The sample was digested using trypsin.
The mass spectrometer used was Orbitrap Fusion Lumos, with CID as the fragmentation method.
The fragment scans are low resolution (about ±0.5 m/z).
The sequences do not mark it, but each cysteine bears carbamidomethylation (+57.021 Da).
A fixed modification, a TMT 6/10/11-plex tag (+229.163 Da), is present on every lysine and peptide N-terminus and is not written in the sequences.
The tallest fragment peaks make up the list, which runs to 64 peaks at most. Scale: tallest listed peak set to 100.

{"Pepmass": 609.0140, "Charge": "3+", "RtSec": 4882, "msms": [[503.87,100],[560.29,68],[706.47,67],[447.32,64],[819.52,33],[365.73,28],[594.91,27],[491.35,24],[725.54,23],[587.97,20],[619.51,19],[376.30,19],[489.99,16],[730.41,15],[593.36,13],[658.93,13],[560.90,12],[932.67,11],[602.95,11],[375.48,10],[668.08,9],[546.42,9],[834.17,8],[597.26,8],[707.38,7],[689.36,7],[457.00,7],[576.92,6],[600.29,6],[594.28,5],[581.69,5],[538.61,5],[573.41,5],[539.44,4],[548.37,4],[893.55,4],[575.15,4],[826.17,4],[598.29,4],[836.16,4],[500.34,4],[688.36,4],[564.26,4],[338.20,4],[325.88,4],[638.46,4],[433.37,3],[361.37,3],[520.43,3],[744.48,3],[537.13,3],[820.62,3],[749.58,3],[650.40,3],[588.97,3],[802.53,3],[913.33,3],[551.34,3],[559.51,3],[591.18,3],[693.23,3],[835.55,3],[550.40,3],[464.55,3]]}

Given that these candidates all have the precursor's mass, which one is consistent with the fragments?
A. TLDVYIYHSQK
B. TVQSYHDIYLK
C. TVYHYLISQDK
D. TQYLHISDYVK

C, i.e. TVYHYLISQDK.

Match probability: 99%
Annotated peaks: 365.73: b4++, 376.30: y1+, 447.32: b5++, 491.35: y2+, 503.87: b6++, 548.37: y7++, 560.29: b7++, 593.36: b3+, 594.28: b3+ M+1, 594.91: b8-H2O++, 619.51: y3+, 658.93: b9-H2O++, 668.08: b9++, 706.47: y4+, 707.38: y4+ M+1, 725.54: b10++, 730.41: b4+, 819.52: y5+, 820.62: y5+ M+1, 893.55: b5+, 932.67: y6+